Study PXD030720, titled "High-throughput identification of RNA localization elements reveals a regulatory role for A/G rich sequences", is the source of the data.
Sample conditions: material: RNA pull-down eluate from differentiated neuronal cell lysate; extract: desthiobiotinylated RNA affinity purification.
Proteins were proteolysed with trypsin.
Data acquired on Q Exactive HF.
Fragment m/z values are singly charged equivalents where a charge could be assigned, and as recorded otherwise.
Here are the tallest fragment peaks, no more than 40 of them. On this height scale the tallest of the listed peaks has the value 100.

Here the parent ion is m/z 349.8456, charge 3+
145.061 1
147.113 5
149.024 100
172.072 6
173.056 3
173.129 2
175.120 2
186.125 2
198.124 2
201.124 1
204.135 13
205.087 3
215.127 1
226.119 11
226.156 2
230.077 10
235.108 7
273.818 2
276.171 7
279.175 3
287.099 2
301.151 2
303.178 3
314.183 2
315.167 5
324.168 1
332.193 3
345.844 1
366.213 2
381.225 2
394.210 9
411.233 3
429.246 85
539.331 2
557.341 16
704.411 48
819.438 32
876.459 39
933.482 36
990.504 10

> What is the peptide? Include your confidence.
GGGGDFKPQGK
P(correct): 99%

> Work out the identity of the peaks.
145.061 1 internal GD-CO
147.113 5 y1
149.024 100 ?
172.072 6 b3
173.056 3 internal GD
173.129 2 ?
175.120 2 ?
186.125 2 y2-H2O
198.124 2 internal PQ-CO
201.124 1 ?
204.135 13 y2
205.087 3 ?
215.127 1 y4^2+
226.119 11 internal PQ
226.156 2 internal KP
230.077 10 internal GGD
235.108 7 ?
273.818 2 ?
276.171 7 internal FK
279.175 3 y5^2+
287.099 2 internal GGGD
301.151 2 ?
303.178 3 ?
314.183 2 y3-H2O
315.167 5 y3-NH3
324.168 1 ?
332.193 3 y3
345.844 1 ?
366.213 2 ?
381.225 2 ?
394.210 9 ?
411.233 3 y4-H2O
429.246 85 y4
539.331 2 ?
557.341 16 y5
704.411 48 y6
819.438 32 y7
876.459 39 y8
933.482 36 y9
990.504 10 y10

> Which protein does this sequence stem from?
Nucleolin (Ncl, P09405), residues 692 to 702.

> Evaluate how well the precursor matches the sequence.
Calculated m/z 349.8454 implies an error of +0.4 ppm.

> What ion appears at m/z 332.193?
m/z 332.193 is due to y3, that is, the last 3 residues (QGK), charge 1+.